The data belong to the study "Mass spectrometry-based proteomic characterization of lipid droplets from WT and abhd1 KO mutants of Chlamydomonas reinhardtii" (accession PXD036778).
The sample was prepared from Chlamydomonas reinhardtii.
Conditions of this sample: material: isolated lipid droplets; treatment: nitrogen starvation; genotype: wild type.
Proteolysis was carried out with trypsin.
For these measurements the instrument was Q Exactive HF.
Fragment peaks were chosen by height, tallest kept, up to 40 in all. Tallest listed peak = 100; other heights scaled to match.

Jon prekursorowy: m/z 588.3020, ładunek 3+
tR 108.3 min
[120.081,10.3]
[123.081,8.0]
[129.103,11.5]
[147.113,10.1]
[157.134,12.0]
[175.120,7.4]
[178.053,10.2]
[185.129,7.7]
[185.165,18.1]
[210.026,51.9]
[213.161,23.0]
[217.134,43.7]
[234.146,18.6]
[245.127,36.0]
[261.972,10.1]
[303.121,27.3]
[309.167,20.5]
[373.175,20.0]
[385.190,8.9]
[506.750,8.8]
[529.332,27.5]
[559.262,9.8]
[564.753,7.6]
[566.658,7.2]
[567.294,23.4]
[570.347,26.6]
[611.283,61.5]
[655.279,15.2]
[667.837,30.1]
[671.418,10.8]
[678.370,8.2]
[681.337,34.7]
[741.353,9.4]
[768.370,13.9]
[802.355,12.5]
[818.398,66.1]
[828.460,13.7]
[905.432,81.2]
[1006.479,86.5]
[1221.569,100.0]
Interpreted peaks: 147.11 [y1 +K], 234.15 [y2 +S], 567.29 [y4 +FW], 681.34 [y5 +N], 818.40 [y6 +H], 905.43 [y7 +S], 1006.48 [y8 +T], 1221.57 [y10 +SQ], 611.28 [y10(2+)], 667.84 [y11(2+) +L], 185.13 [b2 +LA], 129.10 [y1-18], 559.26 [y9-17(2+)], 157.13 [a2], 217.13 [internal PF-28], 245.13 [internal PF], 120.08 [imm F]
ID: LAPFLSQTSHNFWSK
ID confidence: 0.99
Elemental formula: C83H119N21O22
Error: +0.2 ppm
Backbone bonds with an ion: 10 of 14
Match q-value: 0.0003
Order not fixed by the main ion series: L1-A2, P3-F4, S6-Q7, F12-W13